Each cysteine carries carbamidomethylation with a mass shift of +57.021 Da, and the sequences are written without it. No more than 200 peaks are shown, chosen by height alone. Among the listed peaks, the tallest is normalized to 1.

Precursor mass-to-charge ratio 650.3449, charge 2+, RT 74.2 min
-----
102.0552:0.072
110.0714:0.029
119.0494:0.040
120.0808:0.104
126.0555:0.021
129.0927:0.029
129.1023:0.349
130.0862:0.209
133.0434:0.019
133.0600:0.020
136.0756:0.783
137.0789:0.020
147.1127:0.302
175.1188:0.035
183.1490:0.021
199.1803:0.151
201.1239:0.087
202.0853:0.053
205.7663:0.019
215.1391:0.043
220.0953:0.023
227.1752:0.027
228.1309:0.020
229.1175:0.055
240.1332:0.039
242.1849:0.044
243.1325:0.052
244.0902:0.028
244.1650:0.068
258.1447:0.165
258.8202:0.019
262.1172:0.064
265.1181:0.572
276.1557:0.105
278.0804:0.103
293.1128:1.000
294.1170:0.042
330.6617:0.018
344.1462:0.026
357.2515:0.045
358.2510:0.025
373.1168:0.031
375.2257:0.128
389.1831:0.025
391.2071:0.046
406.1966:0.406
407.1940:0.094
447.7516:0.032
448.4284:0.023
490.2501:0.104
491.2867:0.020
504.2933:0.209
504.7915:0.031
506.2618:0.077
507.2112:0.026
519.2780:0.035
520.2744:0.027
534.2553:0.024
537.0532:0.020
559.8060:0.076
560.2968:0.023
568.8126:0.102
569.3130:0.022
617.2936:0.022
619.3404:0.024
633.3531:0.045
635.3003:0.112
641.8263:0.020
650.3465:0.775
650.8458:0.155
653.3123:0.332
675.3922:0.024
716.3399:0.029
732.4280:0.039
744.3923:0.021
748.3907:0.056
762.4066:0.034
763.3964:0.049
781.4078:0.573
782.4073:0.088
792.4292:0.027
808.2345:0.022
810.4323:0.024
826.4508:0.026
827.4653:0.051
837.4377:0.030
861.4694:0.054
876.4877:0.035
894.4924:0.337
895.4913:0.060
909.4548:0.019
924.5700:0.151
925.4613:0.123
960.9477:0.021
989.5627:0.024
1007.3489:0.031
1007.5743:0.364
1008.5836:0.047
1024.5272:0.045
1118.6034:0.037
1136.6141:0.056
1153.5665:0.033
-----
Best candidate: YELIKYDVEK
Match probability: 0.99
Calculated mass: 1298.6758 Da | Error: -0.4 ppm | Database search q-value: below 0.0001 | Order not fixed by the main ion series: none
Marked peaks:
immonium E: 102.0552
y1-H2O: 129.1023
y1-NH3: 130.0862
immonium Y: 136.0756
immonium Y isotope: 137.0789
y1: 147.1127
internal LI-CO: 199.1803
internal VE-CO: 201.1239
internal EL-CO: 215.1391
internal LI: 227.1752
internal VE: 229.1175
internal IK: 242.1849
internal EL: 243.1325
y2-H2O: 258.1447
a2: 265.1181
y2: 276.1557
b2: 293.1128
b2 isotope: 294.1170
internal DVE: 344.1462
y3: 375.2257
y6^2: 391.2071
b3: 406.1966
internal KYD: 407.1940
y7^2: 447.7516
y4: 490.2501
a4: 491.2867
y8^2: 504.2933
y8^2 isotope: 504.7915
internal KYDV: 506.2618
internal YDVE: 507.2112
b4: 519.2780
internal IKYD: 520.2744
y9-H2O^2: 559.8060
y9-NH3^2: 560.2968
y9^2: 568.8126
y9^2 isotope: 569.3130
y5-H2O: 635.3003
prec-NH3^2: 641.8263
prec^2: 650.3465
prec^2 isotope: 650.8458
y5: 653.3123
y6-H2O: 763.3964
y6: 781.4078
y6 isotope: 782.4073
b6-H2O: 792.4292
b6: 810.4323
y7-H2O: 876.4877
y7: 894.4924
y7 isotope: 895.4913
b7: 925.4613
y8-H2O: 989.5627
y8: 1007.5743
y8 isotope: 1008.5836
b8: 1024.5272
y9-H2O: 1118.6034
y9: 1136.6141
b9: 1153.5665

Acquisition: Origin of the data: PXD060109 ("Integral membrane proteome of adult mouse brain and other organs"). Organism of origin: Mus musculus. The enzyme used for digestion was trypsin.